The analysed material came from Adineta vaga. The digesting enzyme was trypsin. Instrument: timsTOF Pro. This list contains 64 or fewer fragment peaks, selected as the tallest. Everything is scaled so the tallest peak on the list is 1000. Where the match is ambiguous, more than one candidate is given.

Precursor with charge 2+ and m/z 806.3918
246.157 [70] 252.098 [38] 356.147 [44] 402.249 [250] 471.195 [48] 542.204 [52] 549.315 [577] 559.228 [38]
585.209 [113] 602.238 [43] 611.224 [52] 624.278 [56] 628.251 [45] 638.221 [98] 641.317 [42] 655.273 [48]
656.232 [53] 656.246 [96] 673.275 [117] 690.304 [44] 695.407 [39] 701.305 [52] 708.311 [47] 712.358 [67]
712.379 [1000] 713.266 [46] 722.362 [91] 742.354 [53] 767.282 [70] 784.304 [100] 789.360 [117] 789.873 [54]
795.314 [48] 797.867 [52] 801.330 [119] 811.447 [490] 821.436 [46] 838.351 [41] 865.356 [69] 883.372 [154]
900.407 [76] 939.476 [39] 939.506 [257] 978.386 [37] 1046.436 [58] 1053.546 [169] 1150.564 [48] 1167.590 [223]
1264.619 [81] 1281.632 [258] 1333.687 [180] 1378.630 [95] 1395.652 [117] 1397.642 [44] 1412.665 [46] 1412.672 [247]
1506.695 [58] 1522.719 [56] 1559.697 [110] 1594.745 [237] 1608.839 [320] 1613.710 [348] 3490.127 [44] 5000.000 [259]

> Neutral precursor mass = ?
Mass (neutral) 1610.769 Da, computed as (m/z − 1.00728) × 2.

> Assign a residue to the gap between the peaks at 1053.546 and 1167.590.
The difference is 114.044, which corresponds to asparagine (N), residue mass 114.043.

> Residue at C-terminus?
R = arginine.

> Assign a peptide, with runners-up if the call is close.
AQMNNNQVYFGVAR
How sure: 99%

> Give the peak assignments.
* 712.379 = y6
* 549.315 = y5
* 811.447 = y7
* 1281.632 = y11
* 939.506 = y8
* 402.249 = y4
* 1412.672 = y12
* 1167.590 = y10
* 1053.546 = y9
* 883.372 = b8-17
* 801.330 = b7
* 673.275 = b6
* 1395.652 = y12-17
* 784.304 = b7-17
* 656.246 = b6-17
* 1264.619 = y11-17
* 900.407 = b8
* 246.157 = y2
* 1046.436 = b9-17
* 542.204 = b5-17
* 797.867 = prec-17(2+)
* 1150.564 = y10-17
* 471.195 = internal NNNQ
* 641.317 = y11(2+)
* 559.228 = b5